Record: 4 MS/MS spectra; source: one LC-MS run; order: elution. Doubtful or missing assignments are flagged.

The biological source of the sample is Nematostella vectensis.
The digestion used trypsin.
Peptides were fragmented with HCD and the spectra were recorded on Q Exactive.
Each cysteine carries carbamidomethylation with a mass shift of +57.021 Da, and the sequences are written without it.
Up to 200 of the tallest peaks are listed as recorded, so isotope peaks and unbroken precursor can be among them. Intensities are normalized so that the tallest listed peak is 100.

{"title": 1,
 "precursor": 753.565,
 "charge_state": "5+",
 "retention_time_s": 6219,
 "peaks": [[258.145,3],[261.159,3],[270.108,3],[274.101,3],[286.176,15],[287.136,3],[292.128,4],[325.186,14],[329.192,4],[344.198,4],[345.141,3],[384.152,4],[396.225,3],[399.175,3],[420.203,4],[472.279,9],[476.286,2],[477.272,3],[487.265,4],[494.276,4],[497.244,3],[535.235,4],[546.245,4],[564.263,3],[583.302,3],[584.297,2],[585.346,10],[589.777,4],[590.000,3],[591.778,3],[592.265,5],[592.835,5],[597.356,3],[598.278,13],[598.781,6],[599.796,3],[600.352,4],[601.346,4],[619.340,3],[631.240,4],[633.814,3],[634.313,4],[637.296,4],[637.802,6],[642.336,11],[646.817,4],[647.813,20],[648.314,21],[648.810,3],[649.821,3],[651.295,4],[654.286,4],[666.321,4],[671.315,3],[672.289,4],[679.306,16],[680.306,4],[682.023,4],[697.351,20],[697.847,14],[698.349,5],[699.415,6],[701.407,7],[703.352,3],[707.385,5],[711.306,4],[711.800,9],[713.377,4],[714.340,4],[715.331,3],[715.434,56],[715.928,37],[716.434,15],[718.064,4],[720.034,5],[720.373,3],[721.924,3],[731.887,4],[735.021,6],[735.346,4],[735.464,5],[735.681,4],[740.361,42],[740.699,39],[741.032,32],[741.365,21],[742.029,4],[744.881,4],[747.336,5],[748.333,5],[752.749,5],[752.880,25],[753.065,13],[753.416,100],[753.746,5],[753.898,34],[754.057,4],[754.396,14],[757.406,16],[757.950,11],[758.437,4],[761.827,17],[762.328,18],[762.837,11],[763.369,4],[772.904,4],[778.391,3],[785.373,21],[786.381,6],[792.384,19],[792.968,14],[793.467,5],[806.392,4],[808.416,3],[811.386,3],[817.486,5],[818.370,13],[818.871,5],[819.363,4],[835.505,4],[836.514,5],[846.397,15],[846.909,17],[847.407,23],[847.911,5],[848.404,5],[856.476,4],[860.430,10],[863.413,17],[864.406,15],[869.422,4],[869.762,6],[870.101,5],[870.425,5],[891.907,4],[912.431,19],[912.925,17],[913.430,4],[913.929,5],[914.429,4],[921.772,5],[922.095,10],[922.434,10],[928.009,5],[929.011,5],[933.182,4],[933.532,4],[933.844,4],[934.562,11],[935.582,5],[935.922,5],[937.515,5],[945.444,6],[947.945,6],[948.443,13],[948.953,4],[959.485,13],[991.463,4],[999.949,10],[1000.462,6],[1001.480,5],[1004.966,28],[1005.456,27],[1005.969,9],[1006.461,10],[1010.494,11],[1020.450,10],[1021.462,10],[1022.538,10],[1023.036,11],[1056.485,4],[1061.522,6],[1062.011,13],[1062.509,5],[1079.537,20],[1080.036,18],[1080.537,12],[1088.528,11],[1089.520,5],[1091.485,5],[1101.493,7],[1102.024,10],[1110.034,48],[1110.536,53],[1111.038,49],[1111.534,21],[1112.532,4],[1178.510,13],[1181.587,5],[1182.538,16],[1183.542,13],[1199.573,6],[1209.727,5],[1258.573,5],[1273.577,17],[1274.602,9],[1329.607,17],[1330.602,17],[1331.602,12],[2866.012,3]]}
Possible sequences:
  TLAMANFHLPGDAGFPLNAMYQKPANKQEADNMR with an M+2 precursor [75%]
  TLAMAN[Deamidated]FHLPGDAGFPLNAMYQKPANKQEADNMR with an M+1 precursor [15%]
The 1 Da shift has two readings: isotope or deamidation.
Fragment ions (top candidate): int PGD (270.108), b3 (286.176), int PLN (325.186), int PLNA (396.225), int NFH (399.175), y3 (420.203), y4 (535.235), b6-H2O (584.297), y11²⁺ (637.296), y11²⁺ M+1 (637.802), y19³⁺ (740.361), y19³⁺ M+1 (740.699), y19³⁺ M+2 (741.032), y19³⁺ M+3 (741.365), b15-H2O²⁺ (763.369), y14²⁺ (846.909), y14²⁺ M+1 (847.407), y14²⁺ M+2 (847.911), y15²⁺ (912.431), y15²⁺ M+1 (912.925), y15²⁺ M+2 (913.430), y15²⁺ M+3 (913.929), y25³⁺ (921.772), y16²⁺ (947.945), y16²⁺ M+1 (948.443), y16²⁺ M+2 (948.953), y8 (991.463), y17²⁺ (1004.966), y18²⁺ (1061.522), b10-NH3 (1079.537), b10-NH3 M+1 (1080.537), y19²⁺ (1110.034), y19²⁺ M+1 (1110.536), y19²⁺ M+2 (1111.038), y19²⁺ M+3 (1111.534), y11 (1273.577)

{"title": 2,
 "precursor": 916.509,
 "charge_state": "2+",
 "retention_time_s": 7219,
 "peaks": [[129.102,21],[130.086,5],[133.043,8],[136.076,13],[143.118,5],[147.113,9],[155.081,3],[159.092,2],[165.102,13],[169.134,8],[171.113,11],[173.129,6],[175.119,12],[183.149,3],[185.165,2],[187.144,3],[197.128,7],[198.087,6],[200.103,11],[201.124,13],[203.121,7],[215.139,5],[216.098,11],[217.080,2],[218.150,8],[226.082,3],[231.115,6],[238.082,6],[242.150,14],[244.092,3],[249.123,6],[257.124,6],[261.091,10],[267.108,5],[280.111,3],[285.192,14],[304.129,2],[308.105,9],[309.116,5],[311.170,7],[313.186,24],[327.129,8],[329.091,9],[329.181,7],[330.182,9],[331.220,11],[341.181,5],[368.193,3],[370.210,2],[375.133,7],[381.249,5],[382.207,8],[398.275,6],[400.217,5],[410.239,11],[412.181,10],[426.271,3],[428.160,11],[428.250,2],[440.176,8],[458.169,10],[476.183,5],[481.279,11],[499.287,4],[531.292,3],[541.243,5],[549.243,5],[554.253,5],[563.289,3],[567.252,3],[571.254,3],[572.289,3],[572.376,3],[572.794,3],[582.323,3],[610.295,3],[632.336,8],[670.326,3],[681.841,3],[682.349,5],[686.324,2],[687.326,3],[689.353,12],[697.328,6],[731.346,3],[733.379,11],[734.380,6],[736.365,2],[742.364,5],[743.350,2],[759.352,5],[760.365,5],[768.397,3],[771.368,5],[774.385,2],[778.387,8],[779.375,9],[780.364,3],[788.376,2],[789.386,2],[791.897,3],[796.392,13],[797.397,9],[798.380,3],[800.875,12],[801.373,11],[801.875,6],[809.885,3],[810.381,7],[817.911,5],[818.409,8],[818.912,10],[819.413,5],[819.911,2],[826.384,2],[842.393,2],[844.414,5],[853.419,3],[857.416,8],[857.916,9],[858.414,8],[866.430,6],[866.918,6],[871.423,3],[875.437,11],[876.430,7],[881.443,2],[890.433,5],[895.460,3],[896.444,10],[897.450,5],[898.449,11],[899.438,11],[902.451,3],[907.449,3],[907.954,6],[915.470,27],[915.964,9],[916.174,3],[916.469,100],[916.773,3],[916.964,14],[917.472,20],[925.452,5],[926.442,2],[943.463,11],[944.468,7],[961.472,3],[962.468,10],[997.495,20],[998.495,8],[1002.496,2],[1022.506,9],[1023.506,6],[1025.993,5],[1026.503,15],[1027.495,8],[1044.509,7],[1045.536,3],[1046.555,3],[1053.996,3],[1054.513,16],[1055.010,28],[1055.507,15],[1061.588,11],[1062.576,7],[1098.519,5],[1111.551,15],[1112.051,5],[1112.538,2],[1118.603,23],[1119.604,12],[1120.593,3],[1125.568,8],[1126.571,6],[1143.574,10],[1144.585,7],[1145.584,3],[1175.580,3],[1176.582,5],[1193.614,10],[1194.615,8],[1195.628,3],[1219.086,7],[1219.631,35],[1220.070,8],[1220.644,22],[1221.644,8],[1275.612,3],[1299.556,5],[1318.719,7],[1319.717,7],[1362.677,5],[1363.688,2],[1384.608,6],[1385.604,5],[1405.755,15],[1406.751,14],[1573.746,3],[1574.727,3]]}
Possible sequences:
  IGAALSVTGPFNMQLIAK with an M+1 precursor [99%]
Fragment ions: y1-H2O (129.102), y1-NH3 (130.086), a2 (143.118), y1 (147.113), b2 (171.113), y2-NH3 (201.124), y2 (218.150), b3 (242.150), a4 (285.192), b4 (313.186), a5 (398.275), b5 (426.271), y9²⁺ (531.292), y5 (572.376), y9 (1061.588), y10 (1118.603), y10 M+1 (1119.604), y12 (1318.719), y12 M+1 (1319.717), y13 (1405.755), y13 M+1 (1406.751)

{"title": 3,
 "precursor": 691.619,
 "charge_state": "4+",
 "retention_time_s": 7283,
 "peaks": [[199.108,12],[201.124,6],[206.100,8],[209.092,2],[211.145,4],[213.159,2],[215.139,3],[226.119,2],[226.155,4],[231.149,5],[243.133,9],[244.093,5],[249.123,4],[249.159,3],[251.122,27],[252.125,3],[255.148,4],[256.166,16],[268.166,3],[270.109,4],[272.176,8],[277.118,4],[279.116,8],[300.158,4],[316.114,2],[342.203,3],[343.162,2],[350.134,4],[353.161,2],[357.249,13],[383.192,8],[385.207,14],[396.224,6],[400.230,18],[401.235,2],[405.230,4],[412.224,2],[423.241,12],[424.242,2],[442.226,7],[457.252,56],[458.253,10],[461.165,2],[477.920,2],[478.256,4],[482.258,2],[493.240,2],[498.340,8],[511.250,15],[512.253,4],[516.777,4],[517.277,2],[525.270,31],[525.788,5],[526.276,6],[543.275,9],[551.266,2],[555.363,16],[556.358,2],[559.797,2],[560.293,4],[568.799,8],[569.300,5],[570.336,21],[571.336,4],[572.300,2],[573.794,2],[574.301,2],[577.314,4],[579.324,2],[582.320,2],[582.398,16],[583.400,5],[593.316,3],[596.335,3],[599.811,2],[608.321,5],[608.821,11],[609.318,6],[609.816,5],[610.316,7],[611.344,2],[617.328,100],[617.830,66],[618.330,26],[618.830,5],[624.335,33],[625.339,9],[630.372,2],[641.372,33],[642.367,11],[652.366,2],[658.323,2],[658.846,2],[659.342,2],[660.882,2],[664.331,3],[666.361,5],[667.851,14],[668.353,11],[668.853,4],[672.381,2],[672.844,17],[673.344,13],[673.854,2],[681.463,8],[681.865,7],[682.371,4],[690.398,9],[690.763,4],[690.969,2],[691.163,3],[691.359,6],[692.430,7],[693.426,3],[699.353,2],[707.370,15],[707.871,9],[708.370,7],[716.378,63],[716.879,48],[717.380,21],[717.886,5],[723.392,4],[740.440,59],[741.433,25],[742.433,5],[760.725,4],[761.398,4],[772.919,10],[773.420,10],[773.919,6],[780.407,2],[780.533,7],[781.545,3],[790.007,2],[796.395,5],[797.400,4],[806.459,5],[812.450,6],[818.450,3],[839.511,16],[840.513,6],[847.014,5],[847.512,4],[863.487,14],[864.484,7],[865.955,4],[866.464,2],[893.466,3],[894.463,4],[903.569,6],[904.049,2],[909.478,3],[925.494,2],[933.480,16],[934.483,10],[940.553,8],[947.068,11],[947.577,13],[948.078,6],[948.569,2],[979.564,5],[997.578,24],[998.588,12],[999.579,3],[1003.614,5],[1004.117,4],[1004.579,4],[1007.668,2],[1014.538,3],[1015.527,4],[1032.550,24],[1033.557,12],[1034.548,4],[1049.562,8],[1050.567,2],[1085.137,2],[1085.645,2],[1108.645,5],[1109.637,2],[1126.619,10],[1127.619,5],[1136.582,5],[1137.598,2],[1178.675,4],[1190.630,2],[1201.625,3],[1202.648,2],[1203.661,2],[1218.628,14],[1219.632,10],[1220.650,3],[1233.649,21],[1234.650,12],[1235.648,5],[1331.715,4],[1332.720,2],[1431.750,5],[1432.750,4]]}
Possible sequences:
  KFFPGIQDVWLPTPSWGNHGPILR with an M+1 precursor [99%]
Fragment ions: int PGI (268.166), int QDV (343.162), int PTPS (383.192), int PGIQ (396.224), b3-H2O (405.230), b3 (423.241), b3 M+1 (424.242), y13³⁺ (477.920), y13³⁺ M+1 (478.256), y4 (498.340), int PGIQD (511.250), int PGIQD M+1 (512.253), b9²⁺ (516.777), b9²⁺ M+1 (517.277), y5 (555.363), y10-H2O²⁺ (559.797), y10²⁺ (568.799), y10²⁺ M+1 (569.300), b5 (577.314), y11-H2O²⁺ (608.321), y11-H2O²⁺ M+1 (608.821), y11-H2O²⁺ M+2 (609.318), y11-H2O²⁺ M+3 (609.816), int PGIQDV (610.316), y11²⁺ (617.328), y11²⁺ M+1 (617.830), y11²⁺ M+2 (618.330), y11²⁺ M+3 (618.830), y12-H2O²⁺ (658.846), y23⁴⁺ (659.342), b11²⁺ (666.361), y12²⁺ (667.851), y12²⁺ M+1 (668.353), y12²⁺ M+2 (668.853), b6-H2O (672.381), y13-H2O²⁺ (707.370), y13-H2O²⁺ M+1 (707.871), y13-H2O²⁺ M+2 (708.370), y13²⁺ (716.378), y13²⁺ M+1 (716.879), y13²⁺ M+2 (717.380), y13²⁺ M+3 (717.886), y14²⁺ (772.919), y14²⁺ M+1 (773.420), y14²⁺ M+2 (773.919), y7 (806.459), b7 (818.450), y8 (863.487), y8 M+1 (864.484), y15²⁺ (865.955), y15²⁺ M+1 (866.464), b8 (933.480), b8 M+1 (934.483), b9-H2O (1014.538), b9-NH3 (1015.527), b9 (1032.550), b9 M+1 (1033.557), y9 (1049.562), y9 M+1 (1050.567), a10 (1190.630), b10 (1218.628), b10 M+1 (1219.632), y11 (1233.649), y11 M+1 (1234.650), y11 M+2 (1235.648), b11 (1331.715), b11 M+1 (1332.720), y13 (1431.750), y13 M+1 (1432.750)

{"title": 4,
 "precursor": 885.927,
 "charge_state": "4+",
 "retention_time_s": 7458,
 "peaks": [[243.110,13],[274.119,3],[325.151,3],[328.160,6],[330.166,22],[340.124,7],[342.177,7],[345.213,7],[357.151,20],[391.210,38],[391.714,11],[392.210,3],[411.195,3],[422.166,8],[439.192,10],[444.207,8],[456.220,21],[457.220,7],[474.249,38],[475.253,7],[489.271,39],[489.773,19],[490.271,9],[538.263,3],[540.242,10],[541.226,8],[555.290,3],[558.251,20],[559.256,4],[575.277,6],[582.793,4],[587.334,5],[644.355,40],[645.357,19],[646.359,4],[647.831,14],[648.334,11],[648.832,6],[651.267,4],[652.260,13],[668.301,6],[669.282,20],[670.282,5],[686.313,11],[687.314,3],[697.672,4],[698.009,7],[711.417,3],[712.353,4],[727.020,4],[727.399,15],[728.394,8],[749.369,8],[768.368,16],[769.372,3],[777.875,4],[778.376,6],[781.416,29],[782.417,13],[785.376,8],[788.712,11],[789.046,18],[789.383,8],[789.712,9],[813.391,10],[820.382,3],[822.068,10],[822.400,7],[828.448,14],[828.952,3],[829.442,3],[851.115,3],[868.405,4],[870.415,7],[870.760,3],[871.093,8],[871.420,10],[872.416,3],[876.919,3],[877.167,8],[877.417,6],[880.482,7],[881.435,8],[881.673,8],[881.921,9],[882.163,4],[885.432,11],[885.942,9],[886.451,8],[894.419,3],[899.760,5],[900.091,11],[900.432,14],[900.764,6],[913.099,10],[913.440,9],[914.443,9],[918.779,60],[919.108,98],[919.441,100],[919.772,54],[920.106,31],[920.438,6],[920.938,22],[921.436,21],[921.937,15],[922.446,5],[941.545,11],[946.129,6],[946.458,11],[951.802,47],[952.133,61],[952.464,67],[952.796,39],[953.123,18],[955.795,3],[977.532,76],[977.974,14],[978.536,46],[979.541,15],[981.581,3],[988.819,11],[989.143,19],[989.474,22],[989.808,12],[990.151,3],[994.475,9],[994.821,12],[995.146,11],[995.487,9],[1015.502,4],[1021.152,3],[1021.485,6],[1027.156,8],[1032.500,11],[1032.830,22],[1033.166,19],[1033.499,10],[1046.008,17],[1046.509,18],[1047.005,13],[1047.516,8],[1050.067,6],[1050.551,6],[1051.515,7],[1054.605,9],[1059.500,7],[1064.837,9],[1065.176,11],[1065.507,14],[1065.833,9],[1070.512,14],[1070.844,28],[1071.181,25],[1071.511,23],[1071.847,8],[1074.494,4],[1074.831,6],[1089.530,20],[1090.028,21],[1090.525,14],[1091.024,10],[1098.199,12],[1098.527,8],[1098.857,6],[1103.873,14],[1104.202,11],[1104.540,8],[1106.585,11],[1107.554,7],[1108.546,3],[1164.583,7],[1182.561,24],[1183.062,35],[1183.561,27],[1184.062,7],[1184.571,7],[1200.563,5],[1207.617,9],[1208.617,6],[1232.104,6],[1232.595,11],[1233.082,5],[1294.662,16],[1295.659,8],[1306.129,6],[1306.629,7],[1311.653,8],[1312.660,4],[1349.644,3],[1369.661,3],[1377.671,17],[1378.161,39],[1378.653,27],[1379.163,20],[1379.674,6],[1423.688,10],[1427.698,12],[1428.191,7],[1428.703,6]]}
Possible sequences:
  TEVNNQVGSFVWSHLTNAMESTEPVHGLPMAR with an M+2 precursor [99%]
Fragment ions: int NQ (243.110), int WS (274.119), int VNN (328.160), b3 (330.166), int NQV (342.177), int NNQ (357.151), y7²⁺ (391.210), y7²⁺ M+1 (391.714), b4 (444.207), int VNNQ (456.220), int VNNQ M+1 (457.220), y4 (474.249), y4 M+1 (475.253), y9²⁺ (489.271), y9²⁺ M+1 (489.773), y9²⁺ M+2 (490.271), b5-H2O (540.242), b5-NH3 (541.226), b5 (558.251), b5 M+1 (559.256), y5 (587.334), y6 (644.355), y6 M+1 (645.357), y6 M+2 (646.359), y12²⁺ (647.831), y12²⁺ M+1 (648.334), y12²⁺ M+2 (648.832), b6-H2O (668.301), b6-NH3 (669.282), b6-NH3 M+1 (670.282), b6 (686.313), b6 M+1 (687.314), y19³⁺ (697.672), y19³⁺ M+1 (698.009), y13²⁺ (712.353), y14²⁺ (777.875), y14²⁺ M+1 (778.376), y7 (781.416), y7 M+1 (782.417), b7 (785.376), y21³⁺ (788.712), y21³⁺ M+1 (789.046), y21³⁺ M+2 (789.383), y21³⁺ M+3 (789.712), y15²⁺ (813.391), y16²⁺ (870.415), y23³⁺ (870.760), y23³⁺ M+1 (871.093), y23³⁺ M+2 (871.420), y8 (880.482), prec⁴⁺ (885.432), y24³⁺ (899.760), y24³⁺ M+1 (900.091), y24³⁺ M+2 (900.432), y24³⁺ M+3 (900.764), y25³⁺ (918.779), y25³⁺ M+1 (919.108), y25³⁺ M+2 (919.441), y25³⁺ M+3 (919.772), y17²⁺ (920.938), y17²⁺ M+1 (921.436), y17²⁺ M+2 (921.937), y17²⁺ M+3 (922.446), y26³⁺ (951.802), y26³⁺ M+1 (952.133), y26³⁺ M+2 (952.464), y26³⁺ M+3 (952.796), y9 (977.532), y9 M+1 (978.536), y9 M+2 (979.541), y27³⁺ (994.475), y28³⁺ (1032.500), y28³⁺ M+1 (1032.830), y28³⁺ M+2 (1033.166), y28³⁺ M+3 (1033.499), y19²⁺ (1046.008), y19²⁺ M+1 (1046.509), y19²⁺ M+2 (1047.005), y19²⁺ M+3 (1047.516), y29³⁺ (1070.512), y29³⁺ M+1 (1070.844), y29³⁺ M+2 (1071.181), y29³⁺ M+3 (1071.511), y20²⁺ (1089.530), y20²⁺ M+1 (1090.028), y20²⁺ M+2 (1090.525), y20²⁺ M+3 (1091.024), y10 (1106.585), y21²⁺ (1182.561), y21²⁺ M+1 (1183.062), y21²⁺ M+2 (1183.561), y21²⁺ M+3 (1184.062), y11 (1207.617), y11 M+1 (1208.617), y22²⁺ (1232.104), y22²⁺ M+1 (1232.595), y12 (1294.662), y12 M+1 (1295.659), y25²⁺ (1377.671), y25²⁺ M+1 (1378.161), y25²⁺ M+2 (1378.653), y25²⁺ M+3 (1379.163), y13 (1423.688)